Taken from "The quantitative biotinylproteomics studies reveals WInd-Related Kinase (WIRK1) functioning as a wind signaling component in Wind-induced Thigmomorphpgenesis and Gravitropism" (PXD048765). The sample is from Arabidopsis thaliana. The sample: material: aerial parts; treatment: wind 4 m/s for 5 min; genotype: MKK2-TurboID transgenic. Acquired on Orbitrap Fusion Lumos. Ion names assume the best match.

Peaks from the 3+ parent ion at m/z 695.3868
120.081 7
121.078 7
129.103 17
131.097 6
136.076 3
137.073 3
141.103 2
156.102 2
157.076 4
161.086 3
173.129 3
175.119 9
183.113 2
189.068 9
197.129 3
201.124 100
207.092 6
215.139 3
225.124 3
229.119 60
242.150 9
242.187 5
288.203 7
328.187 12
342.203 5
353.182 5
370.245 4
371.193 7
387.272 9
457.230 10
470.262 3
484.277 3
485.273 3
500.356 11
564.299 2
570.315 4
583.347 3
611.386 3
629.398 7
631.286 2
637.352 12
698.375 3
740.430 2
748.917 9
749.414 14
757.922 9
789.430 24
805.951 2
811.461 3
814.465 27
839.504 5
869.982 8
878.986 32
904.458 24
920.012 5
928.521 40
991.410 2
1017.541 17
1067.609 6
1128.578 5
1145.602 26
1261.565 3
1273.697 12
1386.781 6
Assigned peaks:
* 175.12 = y1 +R
* 288.20 = y2 +I
* 387.27 = y3 +V
* 500.36 = y4 +L
* 629.40 = y5 +E
* 789.43 = y6 +C[Carbamidomethyl]
* 904.46 = y7 +D
* 1017.54 = y8 +L
* 1145.60 = y9 +Q
* 1273.70 = y10 +K
* 637.35 = y10^2
* 1386.78 = y11 +L
* 757.92 = y12^2 +Q
* 814.47 = y13^2 +L
* 878.99 = y14^2 +E
* 928.52 = y15^2 +V
* 229.12 = b2 +DI
* 328.19 = b3 +V
* 457.23 = b4 +E
* 570.32 = b5 +L
* 698.38 = b6 +Q
* 811.46 = b7 +L
* 1067.61 = b9 +KQ
* 370.25 = y3-17
* 611.39 = y5-18
* 1128.58 = y9-17
* 564.30 = y9-18^2
* 748.92 = y12-18^2
* 749.41 = y12-17^2
* 805.95 = y13-17^2
* 869.98 = y14-18^2
* 920.01 = y15-17^2
* 201.12 = a2
* 242.15 = LQ internal
* 242.19 = LK internal
* 342.20 = IVE internal
* 353.18 = ELQ-18 internal
* 371.19 = ELQ internal
* 470.26 = VELQ internal
* 484.28 = ELQL internal
* 485.27 = KQLD internal
Proposed sequence: DIVELQLKQLDC[Carbamidomethyl]ELVIR
Match confidence: very strong
PTMs: carbamidomethylation on C12 | Elemental formula: C91H158N24O29S | Precursor neutral mass: 2083.139 Da | Residues whose order the peaks leave open: D1-I2